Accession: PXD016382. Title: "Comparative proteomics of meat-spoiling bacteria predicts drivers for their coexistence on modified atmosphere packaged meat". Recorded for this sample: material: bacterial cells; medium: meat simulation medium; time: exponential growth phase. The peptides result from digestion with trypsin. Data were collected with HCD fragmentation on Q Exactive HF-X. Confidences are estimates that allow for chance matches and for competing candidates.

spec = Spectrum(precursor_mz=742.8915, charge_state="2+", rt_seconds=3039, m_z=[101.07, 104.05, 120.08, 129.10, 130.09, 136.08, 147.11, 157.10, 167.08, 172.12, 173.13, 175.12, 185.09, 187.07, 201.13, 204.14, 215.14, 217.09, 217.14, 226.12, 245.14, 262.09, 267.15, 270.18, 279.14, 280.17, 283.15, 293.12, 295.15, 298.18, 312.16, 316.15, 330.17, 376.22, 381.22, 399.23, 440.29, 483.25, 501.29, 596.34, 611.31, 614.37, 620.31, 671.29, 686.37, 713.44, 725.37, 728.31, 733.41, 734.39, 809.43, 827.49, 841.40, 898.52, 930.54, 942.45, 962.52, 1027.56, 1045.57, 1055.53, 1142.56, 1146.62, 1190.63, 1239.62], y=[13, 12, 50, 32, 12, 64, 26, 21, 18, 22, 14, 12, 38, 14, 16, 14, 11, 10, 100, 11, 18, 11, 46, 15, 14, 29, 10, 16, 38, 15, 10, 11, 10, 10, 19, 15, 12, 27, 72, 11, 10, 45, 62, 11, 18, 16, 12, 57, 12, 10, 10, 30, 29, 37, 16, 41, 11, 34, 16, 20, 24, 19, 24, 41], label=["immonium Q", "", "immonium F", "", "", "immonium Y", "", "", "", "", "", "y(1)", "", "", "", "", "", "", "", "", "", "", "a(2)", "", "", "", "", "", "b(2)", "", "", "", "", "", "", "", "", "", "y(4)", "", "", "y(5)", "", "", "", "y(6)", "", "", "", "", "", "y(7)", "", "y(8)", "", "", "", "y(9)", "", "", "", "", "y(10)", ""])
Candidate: FFYEANVLPTQR
ID confidence: confident
Alternatives: none
Elemental formula: C70H101N17O19
Calculated mass: 1483.7460 Da
Precursor mass error: +15.1 ppm
Backbone bonds with an ion: 8 of 11
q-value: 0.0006
Protein's organism: Carnobacterium maltaromaticum
Observed mass: 1483.768 Da